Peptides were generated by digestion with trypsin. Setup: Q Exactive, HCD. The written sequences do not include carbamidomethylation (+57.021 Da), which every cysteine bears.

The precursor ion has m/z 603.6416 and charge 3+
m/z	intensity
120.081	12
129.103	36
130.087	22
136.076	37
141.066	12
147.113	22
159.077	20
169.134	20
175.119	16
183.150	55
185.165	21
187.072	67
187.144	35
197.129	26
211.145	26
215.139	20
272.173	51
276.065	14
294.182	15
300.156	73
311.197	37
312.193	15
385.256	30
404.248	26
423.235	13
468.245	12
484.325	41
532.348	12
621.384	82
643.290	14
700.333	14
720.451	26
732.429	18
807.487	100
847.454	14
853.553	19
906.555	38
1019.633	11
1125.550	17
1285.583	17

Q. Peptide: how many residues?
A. The peptide has 16 residues.

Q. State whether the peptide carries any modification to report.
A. No.

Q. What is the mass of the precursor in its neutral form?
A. 1807.903 Da, the result of (m/z minus 1.00728) times 3.

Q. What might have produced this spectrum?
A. VPLTICDYDAEKGTVK - very high, 99%

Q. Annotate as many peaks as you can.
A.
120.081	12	unknown
129.103	36	y1-H2O
130.087	22	y1-NH3
136.076	37	imm Y
141.066	12	unknown
147.113	22	y1
159.077	20	unknown
169.134	20	a2
175.119	16	unknown
183.150	55	unknown
185.165	21	unknown
187.072	67	unknown
187.144	35	unknown
197.129	26	b2
211.145	26	unknown
215.139	20	unknown
272.173	51	unknown
276.065	14	unknown
294.182	15	internal PLT-H2O
300.156	73	unknown
311.197	37	unknown
312.193	15	internal PLT
385.256	30	unknown
404.248	26	y4
423.235	13	unknown
468.245	12	unknown
484.325	41	unknown
532.348	12	y5
621.384	82	unknown
643.290	14	y11^2+
700.333	14	internal PLTICD
720.451	26	unknown
732.429	18	y7
807.487	100	unknown
847.454	14	y8
853.553	19	unknown
906.555	38	unknown
1019.633	11	unknown
1125.550	17	y10
1285.583	17	y11

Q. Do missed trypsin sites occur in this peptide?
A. Uncut after K12; total 1.